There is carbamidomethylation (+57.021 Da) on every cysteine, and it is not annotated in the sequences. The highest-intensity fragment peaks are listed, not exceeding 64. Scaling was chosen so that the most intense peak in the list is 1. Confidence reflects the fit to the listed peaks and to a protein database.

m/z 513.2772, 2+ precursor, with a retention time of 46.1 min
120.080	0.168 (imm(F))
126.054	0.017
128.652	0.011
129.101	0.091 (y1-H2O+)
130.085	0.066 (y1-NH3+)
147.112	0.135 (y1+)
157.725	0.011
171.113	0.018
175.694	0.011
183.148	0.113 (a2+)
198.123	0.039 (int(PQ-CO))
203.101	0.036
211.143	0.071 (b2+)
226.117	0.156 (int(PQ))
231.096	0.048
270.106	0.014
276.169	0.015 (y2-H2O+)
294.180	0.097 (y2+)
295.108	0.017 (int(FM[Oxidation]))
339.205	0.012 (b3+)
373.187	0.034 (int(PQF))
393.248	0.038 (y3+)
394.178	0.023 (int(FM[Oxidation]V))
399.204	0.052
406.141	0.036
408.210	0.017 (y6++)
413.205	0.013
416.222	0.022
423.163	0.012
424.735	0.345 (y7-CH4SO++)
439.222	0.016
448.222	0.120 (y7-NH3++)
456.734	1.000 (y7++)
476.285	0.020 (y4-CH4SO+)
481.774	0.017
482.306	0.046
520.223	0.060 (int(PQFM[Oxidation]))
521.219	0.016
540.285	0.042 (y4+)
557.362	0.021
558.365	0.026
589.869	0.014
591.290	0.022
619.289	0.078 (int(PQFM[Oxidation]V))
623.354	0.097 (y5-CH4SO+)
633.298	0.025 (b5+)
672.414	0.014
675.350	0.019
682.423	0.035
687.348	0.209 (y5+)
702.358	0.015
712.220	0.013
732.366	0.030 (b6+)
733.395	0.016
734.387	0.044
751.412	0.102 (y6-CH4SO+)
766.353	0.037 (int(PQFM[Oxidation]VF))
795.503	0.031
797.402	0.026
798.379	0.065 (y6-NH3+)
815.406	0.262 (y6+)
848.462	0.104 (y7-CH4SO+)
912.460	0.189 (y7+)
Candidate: LPQFM[Oxidation]VFK (99%)
Share of listed intensity explained: 85%
Bond coverage: 7 of 7
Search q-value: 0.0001
Protein: DnaJ homolog subfamily C member 10 (dnj-27, Q9XWE1)
Order not shown by the fragments: none

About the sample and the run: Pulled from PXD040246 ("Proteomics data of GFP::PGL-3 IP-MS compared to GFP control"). The sample originates from Caenorhabditis elegans. Conditions of this sample: material: embryos; treatment: heat stress (26 °C); extract: GFP-Trap immunoprecipitation. Protein digestion was performed with trypsin. Tandem mass spectra were obtained on Orbitrap Exploris 480 by means of HCD fragmentation.